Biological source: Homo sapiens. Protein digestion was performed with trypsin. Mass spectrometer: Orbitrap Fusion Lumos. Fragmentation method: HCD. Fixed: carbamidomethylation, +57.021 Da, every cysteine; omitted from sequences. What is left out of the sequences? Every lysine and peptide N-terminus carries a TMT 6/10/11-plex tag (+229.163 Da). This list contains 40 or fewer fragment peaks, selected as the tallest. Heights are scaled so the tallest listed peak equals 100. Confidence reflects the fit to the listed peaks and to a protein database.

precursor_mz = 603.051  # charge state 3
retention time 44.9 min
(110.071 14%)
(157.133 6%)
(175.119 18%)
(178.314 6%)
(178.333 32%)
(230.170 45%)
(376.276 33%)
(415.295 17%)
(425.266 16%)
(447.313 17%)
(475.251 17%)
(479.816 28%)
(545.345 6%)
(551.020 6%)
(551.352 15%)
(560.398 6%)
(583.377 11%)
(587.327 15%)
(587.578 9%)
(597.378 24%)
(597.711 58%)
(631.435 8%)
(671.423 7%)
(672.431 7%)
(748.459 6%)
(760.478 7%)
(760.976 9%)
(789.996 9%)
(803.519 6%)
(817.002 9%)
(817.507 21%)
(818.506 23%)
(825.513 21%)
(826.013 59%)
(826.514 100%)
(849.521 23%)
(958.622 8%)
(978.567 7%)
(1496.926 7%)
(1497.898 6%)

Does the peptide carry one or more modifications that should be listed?
No, there is none to report.

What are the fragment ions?
175.119 = y1 | 230.170 = intact tag | 415.295 = y5 2+ | 425.266 = b3 2+ | 479.816 = y6 2+ | 597.378 = precursor-NH3 3+ | 760.478 = b7 2+ | 760.976 = b7 2+ 13C | 849.521 = b3 | 958.622 = y6 | 978.567 = b4

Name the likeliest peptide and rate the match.
KFDEALKLR - 95%

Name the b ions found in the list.
b3, b4 and b7.